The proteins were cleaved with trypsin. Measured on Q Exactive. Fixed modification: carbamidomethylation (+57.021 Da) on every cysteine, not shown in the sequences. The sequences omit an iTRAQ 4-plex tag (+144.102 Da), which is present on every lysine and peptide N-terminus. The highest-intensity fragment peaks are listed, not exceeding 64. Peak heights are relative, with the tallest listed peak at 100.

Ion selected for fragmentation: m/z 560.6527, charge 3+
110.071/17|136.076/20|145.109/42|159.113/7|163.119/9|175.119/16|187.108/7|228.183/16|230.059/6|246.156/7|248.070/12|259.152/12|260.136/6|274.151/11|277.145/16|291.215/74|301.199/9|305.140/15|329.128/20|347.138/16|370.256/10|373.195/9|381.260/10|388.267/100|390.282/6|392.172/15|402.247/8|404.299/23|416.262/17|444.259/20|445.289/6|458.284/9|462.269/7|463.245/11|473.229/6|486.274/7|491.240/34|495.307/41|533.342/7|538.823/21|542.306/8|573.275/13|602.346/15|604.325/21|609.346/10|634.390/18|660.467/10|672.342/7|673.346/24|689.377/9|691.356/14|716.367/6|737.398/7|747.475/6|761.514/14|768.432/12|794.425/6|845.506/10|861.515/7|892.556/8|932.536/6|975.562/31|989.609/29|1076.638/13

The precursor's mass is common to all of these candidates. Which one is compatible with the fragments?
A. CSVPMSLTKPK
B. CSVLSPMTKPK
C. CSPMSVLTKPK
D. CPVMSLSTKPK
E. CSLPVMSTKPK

B fits best. b and y ions with a match: 8 for A, 15 for B, 7 for C, 6 for D and 7 for E.

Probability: 0.90
Interpreted peaks: 291.215: y1; 388.267: y2; 660.467: y3; 761.514: y4; 381.260: y4 2+; 892.556: y5; 989.609: y6; 495.307: y6 2+; 1076.638: y7; 538.823: y7 2+; 305.140: b1; 392.172: b2; 491.240: b3; 604.325: b4; 691.356: b5; 370.256: y2-H2O; 473.229: b3-H2O; 673.346: b5-H2O; 277.145: a1; 463.245: a3; 159.113: internal SV-CO; 187.108: internal SV; 602.346: internal PMTK; 145.109: tag ion